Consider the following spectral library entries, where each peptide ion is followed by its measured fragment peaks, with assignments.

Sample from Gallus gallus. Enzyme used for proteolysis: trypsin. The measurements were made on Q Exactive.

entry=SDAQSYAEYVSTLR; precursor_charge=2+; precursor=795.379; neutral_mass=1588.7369
Product m/z,Relative,label
1323.681,12,
1237.677,9,
1232.510,13,
1188.591,84,y10
1110.520,14,
1101.556,50,y9
1096.418,13,
1010.549,10,
963.450,14,
947.445,21,
938.494,75,y8
867.457,37,y7
848.390,17,
746.345,13,
738.416,32,y6
710.876,100,
701.865,9,
699.340,8,
683.341,7,
662.352,18,
617.244,19,
582.290,15,
575.354,15,y5
562.296,7,
511.250,7,
476.277,25,
464.193,31,
449.203,9,
406.194,9,
402.161,7,b4
397.209,8,
358.160,7,
352.199,10,
348.156,8,
301.130,20,
298.135,18,
291.136,16,
287.126,8,
284.119,9,
274.103,16,b3
270.126,8,
251.128,9,
247.147,10,
239.114,23,
229.119,14,
223.139,9,
219.130,25,
213.109,8,
203.066,32,b2
201.107,34,
191.118,16,
187.092,7,
175.106,25,
171.097,8,
169.100,7,
159.085,12,
157.087,11,
147.113,14,
136.076,26,immonium Y
130.069,14,
129.096,18,
120.081,34,
110.071,34,
101.071,15,immonium Q
Confidence in the match: near certain, 99%

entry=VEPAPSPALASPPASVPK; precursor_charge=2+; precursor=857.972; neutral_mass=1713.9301
Product m/z,Relative,label
1489.747,9,
1486.820,11,y16
1376.672,13,
1355.642,65,
1318.738,65,y14
1243.671,12,
1240.619,9,
1221.686,14,y13
1134.651,55,y12
1116.596,13,
1075.582,12,
1056.497,9,
1037.606,11,y11
1003.505,8,
966.561,24,y10
891.492,9,
875.447,10,
859.943,96,
853.478,46,y9
848.417,16,
839.406,10,
799.912,32,
792.423,11,
782.440,44,y8
776.377,25,
743.917,55,y16 2+
711.350,10,
705.393,11,
695.408,80,y7
661.346,14,
659.871,64,y14 2+
630.334,8,
624.336,11,
598.278,22,
567.830,62,y12 2+
537.305,14,internal PSPALA
521.269,9,internal PAPSPA
466.267,15,internal PSPAL
452.251,17,internal PPASV
440.255,8,
415.182,8,
397.209,10,b4
359.204,100,
353.187,52,
347.193,13,
338.182,43,
335.172,12,
326.171,19,b3
302.098,12,
282.175,13,
266.147,11,internal PAP
244.165,66,y2
229.118,42,b2
225.099,64,
208.072,8,
201.123,21,a2
197.110,9,
185.094,23,
175.119,19,
169.099,69,internal PA
157.101,12,
147.113,12,y1
141.102,28,internal PA-CO
129.102,12,y1-H2O
Confidence in the match: near certain, 99%